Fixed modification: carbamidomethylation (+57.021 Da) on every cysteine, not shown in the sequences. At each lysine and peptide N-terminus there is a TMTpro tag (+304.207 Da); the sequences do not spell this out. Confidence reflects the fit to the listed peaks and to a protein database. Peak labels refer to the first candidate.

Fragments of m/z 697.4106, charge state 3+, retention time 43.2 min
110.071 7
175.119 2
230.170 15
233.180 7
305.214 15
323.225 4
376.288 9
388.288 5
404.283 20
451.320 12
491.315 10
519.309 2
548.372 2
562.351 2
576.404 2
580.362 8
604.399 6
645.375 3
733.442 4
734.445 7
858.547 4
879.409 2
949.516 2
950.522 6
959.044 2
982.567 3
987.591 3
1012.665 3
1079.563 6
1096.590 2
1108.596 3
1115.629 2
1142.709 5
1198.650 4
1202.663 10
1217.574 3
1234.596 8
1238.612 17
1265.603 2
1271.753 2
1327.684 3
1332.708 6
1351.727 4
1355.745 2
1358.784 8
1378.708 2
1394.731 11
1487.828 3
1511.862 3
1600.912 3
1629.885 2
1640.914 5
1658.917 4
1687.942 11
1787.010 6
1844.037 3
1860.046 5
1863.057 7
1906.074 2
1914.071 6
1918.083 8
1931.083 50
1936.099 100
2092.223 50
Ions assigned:
ion	m/z
y1	451.320
y2	580.362
y3	1012.665
b1	404.283
b2	491.315
b3	604.399
b4	733.442
b6	949.516
y2-H2O	562.351
a1	376.288
a3	576.404
cleaved tag	305.214
Interpretation: VSIESEEKEK, fairly high
Modifications: only the fixed ones
Error: +0.5 ppm
Bonds covered: 8 of 9
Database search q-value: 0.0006
Organism: Rattus norvegicus
Neutral mass: 2089.210 Da
Order not shown by the fragments: S5-E6

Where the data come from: Sample origin: Rattus norvegicus. Recorded for this sample: material: hippocampus; time: young adult (8 weeks old at start); tmt mix: ethanol gavage and water gavage rats; fraction: 24. Protein cleavage by trypsin. The mass spectrometer was Q Exactive HF.